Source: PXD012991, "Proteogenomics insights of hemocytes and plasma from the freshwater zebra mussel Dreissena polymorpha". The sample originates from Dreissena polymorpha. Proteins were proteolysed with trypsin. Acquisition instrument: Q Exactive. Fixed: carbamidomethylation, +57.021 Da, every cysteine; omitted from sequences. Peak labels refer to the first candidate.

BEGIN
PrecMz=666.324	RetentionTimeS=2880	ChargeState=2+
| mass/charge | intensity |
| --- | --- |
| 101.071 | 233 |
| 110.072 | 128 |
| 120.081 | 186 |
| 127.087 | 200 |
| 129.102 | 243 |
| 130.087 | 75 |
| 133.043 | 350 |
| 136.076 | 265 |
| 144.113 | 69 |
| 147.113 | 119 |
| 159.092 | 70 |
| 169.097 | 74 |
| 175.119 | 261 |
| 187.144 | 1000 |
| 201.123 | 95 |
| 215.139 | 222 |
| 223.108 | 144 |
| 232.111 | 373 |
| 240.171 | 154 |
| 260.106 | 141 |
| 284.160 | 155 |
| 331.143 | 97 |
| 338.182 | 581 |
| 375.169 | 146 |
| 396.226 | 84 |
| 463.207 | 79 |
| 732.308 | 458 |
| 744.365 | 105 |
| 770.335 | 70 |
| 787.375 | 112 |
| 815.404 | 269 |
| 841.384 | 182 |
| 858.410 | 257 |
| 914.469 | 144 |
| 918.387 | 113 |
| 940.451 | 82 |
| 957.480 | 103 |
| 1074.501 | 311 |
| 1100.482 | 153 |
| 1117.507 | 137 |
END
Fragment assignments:
y1 +R: 175.119
y2 +Y: 338.182
y5 +YK[+43.0058]D: 787.375
y6 +A: 858.410
y7 +V: 957.480
y8 +C: 1117.507
b2 +TI: 215.139
b3 +C: 375.169
y6-NH3: 841.384
y7-NH3: 940.451
y8-NH3: 1100.482
a2: 187.144
internal CV-CO: 232.111
internal CV: 260.106
internal CVA: 331.143
C(cam) immonium: 133.043
Y immonium: 136.076
ID: TICVAYK[+43.0058]DYR
Confidence: probable, 85%
Close rivals: none
Modified residues: carbamylation on K7 | Bonds covered: 6 of 9 | Species: Dreissena polymorpha | Precursor neutral mass: 1330.633 Da